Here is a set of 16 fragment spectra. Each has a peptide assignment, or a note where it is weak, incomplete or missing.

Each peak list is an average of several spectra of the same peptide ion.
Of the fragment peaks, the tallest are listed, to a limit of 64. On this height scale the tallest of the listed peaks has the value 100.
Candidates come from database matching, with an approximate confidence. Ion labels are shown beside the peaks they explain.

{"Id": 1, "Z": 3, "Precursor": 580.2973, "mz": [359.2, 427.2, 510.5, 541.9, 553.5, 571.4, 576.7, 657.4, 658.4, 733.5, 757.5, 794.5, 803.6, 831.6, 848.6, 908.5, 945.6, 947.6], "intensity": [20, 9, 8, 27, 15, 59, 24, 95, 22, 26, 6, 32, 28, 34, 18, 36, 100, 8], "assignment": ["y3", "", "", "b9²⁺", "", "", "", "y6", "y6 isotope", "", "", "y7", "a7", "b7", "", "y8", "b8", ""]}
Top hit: RAPFPYVNHSPNPSR
Confidence: fairly high

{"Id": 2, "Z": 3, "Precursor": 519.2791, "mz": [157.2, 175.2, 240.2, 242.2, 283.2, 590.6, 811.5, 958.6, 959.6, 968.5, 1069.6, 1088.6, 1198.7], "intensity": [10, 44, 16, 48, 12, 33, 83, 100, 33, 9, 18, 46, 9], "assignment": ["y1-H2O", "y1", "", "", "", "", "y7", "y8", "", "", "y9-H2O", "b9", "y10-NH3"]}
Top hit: NLLQEFLTEHGVR
Confidence: fairly high

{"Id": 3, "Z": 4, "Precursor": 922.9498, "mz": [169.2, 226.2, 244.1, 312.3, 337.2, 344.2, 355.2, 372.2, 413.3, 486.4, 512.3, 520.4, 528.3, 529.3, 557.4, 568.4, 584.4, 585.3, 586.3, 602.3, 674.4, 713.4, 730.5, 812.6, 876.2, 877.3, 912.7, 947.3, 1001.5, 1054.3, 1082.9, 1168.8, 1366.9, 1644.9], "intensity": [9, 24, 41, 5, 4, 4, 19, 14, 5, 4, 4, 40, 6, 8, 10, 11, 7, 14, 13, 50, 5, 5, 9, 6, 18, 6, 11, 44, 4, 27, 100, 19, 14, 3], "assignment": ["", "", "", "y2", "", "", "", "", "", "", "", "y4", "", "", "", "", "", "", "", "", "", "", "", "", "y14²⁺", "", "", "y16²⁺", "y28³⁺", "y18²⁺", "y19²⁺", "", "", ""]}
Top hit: MDQQGAGGDVEVPAGLGLTAAEYEQLRPTVDAHHR
Confidence: low

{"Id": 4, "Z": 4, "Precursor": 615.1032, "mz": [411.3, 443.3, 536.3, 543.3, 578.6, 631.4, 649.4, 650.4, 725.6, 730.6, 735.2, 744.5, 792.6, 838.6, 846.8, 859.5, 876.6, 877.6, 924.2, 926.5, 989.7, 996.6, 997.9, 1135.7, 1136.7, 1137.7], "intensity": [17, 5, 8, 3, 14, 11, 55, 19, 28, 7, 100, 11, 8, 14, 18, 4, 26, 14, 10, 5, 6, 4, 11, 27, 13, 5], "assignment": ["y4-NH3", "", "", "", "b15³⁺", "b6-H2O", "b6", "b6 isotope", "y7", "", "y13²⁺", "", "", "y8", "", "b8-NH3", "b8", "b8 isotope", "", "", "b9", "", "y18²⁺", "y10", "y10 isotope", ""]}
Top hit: LHIVGEVQLPVHHC(+57.02)LLALPGVR
Confidence: fairly high

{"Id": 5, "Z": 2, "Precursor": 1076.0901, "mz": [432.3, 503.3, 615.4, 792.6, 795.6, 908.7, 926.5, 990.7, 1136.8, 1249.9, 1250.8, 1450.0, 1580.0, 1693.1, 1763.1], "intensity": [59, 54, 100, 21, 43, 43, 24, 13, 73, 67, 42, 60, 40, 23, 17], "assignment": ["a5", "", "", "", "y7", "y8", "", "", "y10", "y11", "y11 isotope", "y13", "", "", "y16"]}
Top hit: MDAAALESLILDLHAIEVVK
Confidence: fairly high

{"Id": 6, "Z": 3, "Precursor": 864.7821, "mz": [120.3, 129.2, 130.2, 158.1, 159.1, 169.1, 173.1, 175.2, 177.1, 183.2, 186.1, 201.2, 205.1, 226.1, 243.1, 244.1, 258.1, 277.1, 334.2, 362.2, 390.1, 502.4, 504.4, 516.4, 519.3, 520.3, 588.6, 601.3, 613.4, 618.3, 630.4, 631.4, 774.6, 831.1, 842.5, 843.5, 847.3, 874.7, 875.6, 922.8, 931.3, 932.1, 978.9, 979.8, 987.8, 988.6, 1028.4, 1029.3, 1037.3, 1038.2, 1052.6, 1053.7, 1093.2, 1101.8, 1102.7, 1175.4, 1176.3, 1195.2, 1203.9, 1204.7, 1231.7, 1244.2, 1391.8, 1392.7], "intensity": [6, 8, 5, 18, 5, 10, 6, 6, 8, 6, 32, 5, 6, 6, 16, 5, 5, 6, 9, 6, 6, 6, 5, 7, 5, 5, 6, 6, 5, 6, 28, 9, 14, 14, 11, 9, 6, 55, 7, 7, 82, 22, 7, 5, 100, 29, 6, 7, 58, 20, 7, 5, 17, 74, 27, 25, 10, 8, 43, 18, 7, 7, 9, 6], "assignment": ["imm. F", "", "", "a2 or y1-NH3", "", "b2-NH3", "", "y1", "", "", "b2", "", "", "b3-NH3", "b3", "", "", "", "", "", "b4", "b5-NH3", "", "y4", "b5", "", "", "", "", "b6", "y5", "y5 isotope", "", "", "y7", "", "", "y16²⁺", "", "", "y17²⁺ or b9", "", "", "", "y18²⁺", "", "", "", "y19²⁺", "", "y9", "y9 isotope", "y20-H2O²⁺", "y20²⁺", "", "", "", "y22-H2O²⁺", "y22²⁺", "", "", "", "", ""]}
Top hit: NAGFEVIISIRPGN(+0.98)APLPDNHGFR
Confidence: medium
Competing matches: NAGFEVIISIRPGNAPLPDN(+0.98)HGFR [very low]

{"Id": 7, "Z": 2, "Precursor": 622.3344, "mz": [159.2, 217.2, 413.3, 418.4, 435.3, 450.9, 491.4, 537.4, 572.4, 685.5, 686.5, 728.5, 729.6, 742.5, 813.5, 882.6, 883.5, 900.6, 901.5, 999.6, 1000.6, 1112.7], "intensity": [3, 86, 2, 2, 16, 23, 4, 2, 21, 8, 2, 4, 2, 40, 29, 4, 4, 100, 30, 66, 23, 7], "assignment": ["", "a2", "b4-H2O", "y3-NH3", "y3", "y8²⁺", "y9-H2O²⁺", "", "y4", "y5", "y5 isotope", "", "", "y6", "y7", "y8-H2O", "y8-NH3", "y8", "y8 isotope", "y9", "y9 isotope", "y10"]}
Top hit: MLVSAGLHYPR
Confidence: high

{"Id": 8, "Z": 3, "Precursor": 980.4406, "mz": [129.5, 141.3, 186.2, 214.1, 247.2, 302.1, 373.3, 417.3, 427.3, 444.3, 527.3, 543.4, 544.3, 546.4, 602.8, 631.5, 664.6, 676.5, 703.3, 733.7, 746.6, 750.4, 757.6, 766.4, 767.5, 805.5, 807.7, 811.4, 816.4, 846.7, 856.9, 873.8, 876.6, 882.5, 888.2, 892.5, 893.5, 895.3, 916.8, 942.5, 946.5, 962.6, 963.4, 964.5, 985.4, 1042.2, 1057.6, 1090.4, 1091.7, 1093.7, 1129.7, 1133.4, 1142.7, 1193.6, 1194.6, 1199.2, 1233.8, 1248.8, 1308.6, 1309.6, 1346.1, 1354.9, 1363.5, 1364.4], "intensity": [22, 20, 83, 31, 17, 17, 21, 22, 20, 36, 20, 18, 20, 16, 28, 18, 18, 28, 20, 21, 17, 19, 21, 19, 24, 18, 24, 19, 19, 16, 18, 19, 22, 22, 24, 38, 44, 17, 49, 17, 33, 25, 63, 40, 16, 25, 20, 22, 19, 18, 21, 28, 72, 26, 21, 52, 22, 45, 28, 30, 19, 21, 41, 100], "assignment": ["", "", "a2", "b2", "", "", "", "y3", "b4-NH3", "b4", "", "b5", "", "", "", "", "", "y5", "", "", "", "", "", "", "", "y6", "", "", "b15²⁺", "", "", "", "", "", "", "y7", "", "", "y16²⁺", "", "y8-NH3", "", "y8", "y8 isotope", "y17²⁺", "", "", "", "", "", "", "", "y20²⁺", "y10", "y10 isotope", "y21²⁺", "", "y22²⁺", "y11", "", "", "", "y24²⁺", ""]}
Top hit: NVDDVISLN(+0.98)HHSEAVDTEASEQMNQR
Confidence: fairly high

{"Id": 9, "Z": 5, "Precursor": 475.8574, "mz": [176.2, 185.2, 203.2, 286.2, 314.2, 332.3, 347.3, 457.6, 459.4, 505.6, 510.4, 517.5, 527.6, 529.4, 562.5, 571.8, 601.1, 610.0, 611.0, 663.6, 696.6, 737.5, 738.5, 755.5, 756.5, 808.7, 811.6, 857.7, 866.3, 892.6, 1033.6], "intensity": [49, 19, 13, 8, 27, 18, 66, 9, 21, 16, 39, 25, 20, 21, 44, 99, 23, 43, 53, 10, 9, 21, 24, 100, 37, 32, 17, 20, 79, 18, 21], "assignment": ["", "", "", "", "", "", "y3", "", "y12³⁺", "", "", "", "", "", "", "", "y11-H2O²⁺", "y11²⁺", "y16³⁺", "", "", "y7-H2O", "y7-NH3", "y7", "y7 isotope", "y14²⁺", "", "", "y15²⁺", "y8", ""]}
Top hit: PVFTTVDQLRPQTHGHTLTAR
Confidence: fairly high

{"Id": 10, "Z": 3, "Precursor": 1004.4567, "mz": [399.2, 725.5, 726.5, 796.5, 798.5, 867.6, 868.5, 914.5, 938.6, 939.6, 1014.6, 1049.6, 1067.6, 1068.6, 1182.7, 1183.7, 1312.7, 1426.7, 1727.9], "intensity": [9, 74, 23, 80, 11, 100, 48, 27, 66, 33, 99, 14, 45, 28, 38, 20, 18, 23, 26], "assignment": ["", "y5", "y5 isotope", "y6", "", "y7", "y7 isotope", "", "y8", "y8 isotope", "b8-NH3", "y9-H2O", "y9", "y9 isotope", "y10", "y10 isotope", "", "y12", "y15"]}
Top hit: QRLDHFSFPGVGDEDEDEAAAFFQQR
Confidence: fairly high

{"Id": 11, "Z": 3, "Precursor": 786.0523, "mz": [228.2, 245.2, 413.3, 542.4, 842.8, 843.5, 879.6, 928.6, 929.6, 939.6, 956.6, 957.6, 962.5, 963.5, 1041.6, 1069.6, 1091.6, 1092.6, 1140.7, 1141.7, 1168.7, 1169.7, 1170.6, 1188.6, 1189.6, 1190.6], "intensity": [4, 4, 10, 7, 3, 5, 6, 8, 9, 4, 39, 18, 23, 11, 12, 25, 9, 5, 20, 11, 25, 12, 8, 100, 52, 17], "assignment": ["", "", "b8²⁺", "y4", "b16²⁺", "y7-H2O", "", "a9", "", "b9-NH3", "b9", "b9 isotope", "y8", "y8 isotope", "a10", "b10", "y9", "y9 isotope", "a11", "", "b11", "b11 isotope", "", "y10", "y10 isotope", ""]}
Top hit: LARDPNTGMLVPETSTMFYGR
Confidence: fairly high

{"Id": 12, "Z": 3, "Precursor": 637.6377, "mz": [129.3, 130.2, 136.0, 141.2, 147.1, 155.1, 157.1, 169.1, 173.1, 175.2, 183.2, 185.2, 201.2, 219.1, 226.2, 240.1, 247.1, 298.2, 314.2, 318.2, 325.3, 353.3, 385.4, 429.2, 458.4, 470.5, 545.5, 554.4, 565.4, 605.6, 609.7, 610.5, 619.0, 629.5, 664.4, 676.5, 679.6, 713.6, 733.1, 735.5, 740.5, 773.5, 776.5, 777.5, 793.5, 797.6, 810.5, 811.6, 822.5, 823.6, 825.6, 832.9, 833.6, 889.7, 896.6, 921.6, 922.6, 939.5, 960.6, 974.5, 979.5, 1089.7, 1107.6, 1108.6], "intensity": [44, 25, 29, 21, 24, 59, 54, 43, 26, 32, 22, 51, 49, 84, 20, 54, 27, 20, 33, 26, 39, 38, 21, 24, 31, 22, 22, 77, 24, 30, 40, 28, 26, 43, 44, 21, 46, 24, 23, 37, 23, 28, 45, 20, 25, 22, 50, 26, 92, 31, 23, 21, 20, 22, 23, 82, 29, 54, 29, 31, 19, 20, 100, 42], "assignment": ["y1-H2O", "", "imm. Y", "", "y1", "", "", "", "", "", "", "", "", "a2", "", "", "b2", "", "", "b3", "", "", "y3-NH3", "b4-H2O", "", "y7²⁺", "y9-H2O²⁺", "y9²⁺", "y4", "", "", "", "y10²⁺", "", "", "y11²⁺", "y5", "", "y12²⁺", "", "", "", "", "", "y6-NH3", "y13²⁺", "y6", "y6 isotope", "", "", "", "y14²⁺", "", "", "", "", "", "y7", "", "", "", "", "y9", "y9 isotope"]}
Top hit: M(+15.99)VAELDEPAEMNYVRK
Confidence: high

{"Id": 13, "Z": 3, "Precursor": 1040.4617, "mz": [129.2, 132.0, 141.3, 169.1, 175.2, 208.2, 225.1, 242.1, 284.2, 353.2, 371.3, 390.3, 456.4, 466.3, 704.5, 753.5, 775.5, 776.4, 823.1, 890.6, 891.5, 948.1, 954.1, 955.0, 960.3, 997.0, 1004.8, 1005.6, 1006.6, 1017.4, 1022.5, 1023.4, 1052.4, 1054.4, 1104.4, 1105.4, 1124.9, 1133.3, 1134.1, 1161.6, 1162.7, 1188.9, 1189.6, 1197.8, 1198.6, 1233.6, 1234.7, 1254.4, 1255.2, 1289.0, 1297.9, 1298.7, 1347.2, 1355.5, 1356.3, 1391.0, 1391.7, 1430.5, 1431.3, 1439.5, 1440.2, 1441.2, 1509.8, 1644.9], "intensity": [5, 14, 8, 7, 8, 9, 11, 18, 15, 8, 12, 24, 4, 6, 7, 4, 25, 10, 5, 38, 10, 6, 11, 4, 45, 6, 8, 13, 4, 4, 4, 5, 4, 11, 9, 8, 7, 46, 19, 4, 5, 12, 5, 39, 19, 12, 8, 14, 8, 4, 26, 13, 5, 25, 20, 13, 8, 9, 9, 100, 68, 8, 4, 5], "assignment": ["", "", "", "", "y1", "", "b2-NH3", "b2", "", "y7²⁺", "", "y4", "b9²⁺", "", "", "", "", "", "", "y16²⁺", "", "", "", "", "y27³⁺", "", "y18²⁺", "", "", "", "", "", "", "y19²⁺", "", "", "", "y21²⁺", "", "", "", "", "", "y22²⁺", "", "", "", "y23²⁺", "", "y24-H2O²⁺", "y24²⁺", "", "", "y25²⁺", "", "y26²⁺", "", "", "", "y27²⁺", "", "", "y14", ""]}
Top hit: LQPADSIEGTVIDRDC(+57.02)DEVDDAAQ(+0.98)DSGAR
Confidence: high

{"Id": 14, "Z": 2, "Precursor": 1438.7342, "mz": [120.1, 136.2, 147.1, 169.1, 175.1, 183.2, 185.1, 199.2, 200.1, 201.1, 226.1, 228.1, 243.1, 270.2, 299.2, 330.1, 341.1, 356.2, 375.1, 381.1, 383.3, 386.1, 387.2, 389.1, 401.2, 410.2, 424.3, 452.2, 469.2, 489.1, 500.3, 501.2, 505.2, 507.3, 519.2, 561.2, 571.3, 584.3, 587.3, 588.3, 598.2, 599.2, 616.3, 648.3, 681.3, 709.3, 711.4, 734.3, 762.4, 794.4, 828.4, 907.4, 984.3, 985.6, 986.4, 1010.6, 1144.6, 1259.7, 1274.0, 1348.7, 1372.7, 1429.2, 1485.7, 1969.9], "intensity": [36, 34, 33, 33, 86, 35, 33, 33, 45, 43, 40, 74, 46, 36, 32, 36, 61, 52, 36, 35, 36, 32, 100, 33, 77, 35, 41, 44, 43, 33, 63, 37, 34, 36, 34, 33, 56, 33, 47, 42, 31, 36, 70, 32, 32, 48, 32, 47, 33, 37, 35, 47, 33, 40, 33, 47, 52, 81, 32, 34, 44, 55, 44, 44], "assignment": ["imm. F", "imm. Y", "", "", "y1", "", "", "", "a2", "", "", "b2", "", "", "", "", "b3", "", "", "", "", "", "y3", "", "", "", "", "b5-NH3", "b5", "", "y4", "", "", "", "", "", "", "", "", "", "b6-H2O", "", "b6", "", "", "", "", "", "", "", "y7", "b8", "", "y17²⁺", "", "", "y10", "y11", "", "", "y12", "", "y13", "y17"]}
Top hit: NLIGAFYQPQC(+57.02)VLIDTNTLNTLPDR
Confidence: high

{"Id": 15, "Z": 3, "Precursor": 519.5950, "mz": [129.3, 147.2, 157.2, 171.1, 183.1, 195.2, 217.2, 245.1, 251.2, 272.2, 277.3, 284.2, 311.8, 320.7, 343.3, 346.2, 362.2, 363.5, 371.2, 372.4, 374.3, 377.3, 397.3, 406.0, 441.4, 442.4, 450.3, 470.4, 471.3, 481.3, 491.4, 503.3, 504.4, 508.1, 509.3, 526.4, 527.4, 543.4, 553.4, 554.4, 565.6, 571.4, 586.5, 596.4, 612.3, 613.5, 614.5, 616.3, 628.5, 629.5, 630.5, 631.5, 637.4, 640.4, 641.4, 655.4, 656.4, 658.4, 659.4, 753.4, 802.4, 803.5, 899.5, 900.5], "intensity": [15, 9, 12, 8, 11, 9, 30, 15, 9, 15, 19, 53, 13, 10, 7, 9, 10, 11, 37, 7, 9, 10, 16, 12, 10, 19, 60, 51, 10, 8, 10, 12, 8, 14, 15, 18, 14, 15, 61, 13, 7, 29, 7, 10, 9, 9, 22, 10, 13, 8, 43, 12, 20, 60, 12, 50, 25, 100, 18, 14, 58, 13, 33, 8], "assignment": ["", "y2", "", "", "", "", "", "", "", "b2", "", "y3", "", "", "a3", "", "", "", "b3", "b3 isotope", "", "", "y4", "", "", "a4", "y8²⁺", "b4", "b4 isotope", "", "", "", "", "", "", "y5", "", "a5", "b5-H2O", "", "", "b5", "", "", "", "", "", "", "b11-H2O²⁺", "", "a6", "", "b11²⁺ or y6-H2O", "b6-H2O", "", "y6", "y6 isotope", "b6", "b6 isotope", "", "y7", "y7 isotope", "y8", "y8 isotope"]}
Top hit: RDVVTSPFEELHGA
Confidence: high

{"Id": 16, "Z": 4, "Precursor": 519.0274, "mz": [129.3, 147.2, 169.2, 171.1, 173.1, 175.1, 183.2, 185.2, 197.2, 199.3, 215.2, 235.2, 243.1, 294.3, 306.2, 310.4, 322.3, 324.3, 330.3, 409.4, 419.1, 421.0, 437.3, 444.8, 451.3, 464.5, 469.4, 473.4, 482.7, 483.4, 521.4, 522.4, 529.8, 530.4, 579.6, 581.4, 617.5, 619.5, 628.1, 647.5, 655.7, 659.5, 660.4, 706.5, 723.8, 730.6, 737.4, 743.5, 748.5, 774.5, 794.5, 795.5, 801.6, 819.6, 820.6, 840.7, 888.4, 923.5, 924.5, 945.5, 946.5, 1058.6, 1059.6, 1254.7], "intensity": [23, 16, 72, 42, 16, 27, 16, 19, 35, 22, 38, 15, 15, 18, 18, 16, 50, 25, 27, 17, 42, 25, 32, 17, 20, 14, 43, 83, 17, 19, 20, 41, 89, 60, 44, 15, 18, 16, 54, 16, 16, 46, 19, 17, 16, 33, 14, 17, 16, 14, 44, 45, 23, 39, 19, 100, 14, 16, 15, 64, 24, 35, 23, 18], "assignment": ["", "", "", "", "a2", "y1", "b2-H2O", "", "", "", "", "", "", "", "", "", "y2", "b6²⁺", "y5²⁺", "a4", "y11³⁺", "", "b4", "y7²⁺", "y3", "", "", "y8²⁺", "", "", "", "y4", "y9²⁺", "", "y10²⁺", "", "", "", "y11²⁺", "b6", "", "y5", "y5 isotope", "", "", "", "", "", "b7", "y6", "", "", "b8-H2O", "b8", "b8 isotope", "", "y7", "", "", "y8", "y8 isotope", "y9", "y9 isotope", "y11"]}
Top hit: LSVHPLTAPVLGNDHAEFR
Confidence: high

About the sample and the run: Sample source (organism): Zea mays. Fragmentation = HCD. Fragment tolerance: 0.5 m/z.